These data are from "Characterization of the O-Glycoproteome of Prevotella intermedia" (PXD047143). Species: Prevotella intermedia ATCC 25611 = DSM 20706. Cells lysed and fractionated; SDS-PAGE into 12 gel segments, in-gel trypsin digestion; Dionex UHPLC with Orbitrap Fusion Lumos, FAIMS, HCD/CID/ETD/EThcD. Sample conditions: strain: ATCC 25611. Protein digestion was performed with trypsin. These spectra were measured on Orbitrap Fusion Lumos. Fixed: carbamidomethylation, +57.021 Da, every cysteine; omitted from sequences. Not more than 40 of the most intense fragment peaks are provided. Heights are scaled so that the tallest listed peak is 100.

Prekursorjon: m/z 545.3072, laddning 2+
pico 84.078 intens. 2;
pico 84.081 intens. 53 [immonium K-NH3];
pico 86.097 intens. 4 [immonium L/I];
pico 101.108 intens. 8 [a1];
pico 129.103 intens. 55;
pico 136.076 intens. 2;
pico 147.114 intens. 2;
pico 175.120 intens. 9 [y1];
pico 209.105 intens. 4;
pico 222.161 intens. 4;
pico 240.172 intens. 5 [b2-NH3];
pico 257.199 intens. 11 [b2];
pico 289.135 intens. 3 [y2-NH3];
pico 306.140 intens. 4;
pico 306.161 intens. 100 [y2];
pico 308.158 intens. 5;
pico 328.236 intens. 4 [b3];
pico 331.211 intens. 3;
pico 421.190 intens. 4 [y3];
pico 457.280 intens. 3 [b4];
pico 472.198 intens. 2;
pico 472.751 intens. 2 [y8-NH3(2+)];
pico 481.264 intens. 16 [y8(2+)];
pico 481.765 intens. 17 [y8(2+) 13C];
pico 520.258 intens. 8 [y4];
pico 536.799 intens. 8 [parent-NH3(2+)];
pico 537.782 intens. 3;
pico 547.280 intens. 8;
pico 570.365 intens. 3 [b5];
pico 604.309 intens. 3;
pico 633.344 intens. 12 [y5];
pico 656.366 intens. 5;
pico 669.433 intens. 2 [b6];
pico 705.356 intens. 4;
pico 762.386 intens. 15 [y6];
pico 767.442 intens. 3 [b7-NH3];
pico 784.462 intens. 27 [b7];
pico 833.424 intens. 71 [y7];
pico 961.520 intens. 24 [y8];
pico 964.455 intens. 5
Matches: {"KKAELVDMR": "99%"}
Modifications: none
Molecular formula: C46H84N14O14S
Precursor mass error: -1.3 ppm
Share of listed intensity explained: 78%
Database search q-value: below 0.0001
Measured neutral mass: 1088.600 Da
Residues whose order the peaks leave open: none